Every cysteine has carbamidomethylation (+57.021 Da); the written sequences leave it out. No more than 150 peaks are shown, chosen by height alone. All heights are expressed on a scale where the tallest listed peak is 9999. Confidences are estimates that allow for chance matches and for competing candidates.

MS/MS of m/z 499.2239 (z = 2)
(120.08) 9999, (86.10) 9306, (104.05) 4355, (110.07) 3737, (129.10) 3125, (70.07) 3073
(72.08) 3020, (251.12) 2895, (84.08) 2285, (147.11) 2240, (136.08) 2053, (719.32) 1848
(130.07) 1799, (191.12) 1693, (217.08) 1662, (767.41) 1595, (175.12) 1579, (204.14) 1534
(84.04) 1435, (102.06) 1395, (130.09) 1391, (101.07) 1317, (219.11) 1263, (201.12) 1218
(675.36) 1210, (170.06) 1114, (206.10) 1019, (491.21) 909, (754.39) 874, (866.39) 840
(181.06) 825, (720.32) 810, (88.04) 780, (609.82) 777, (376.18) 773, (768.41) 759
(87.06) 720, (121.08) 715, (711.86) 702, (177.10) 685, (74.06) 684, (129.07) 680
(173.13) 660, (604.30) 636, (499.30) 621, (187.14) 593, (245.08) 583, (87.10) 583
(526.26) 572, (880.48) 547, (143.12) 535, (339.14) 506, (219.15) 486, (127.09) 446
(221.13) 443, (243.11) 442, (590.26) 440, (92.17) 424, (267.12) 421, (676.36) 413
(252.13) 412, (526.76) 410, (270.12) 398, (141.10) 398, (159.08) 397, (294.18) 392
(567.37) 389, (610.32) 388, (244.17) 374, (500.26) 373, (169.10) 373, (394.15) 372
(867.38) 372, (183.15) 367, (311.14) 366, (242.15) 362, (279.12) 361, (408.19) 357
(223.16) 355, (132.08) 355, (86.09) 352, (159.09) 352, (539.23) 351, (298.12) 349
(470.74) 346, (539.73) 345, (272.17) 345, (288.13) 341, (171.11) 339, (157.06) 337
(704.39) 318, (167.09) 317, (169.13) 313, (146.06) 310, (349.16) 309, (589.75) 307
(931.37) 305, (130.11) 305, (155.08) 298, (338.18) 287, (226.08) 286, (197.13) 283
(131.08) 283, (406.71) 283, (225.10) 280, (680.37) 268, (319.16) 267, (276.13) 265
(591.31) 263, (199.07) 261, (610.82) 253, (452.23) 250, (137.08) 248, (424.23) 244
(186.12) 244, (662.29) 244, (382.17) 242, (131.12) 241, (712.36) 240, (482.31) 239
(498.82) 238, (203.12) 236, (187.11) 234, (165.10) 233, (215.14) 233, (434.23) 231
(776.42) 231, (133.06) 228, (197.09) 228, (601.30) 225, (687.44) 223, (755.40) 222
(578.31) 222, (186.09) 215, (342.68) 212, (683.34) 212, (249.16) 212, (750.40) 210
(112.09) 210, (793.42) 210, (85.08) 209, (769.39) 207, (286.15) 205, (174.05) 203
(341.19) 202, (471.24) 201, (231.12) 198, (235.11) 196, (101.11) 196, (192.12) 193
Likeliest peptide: MFDLN[Deamidated]GDGK
Match confidence: almost certain, 98%
Modified residues: deamidation on N5; Molecular formula: C42H64N10O16S; Theoretical neutral mass: 996.4222 Da; Explained intensity: 41%; From protein: Calretinin (Calb2, Q08331); Position in protein: 162-170; Measured neutral mass: 996.433 Da; Residues whose order the peaks leave open: none
Fragment assignments: y(1) = 147.11 | y(2) = 204.14 | y(3) = 319.16 | y(4) = 376.18 | y(5) = 491.21 | y(6) = 604.30 | y(7) = 719.32 | y(8) = 866.39 | b(2) = 279.12 | b(3) = 394.15 | y(1)-H2O = 129.10 | y(1)-NH3 = 130.09 | y(2)-H2O = 186.12 | y(2)-NH3 = 187.11 | a(2) = 251.12 | immonium K-NH3 = 84.08 | immonium L/I = 86.10 | immonium D = 88.04 | immonium K = 101.11 | immonium M = 104.05 | immonium F = 120.08 | immonium K-NH3 13C = 85.08 | immonium L/I 13C = 87.10 | immonium F 13C = 121.08 | y(1)-H2O 13C = 130.11 | a(2) 13C = 252.13 | y(7) 13C = 720.32

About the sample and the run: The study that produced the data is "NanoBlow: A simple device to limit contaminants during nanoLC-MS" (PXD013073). The sample was obtained from Mus musculus. The sample: material: brain tryptic digest; dose: 100 ng peptide injected. The digestion used trypsin. Peptides were fragmented with HCD and the spectra were recorded on Q Exactive.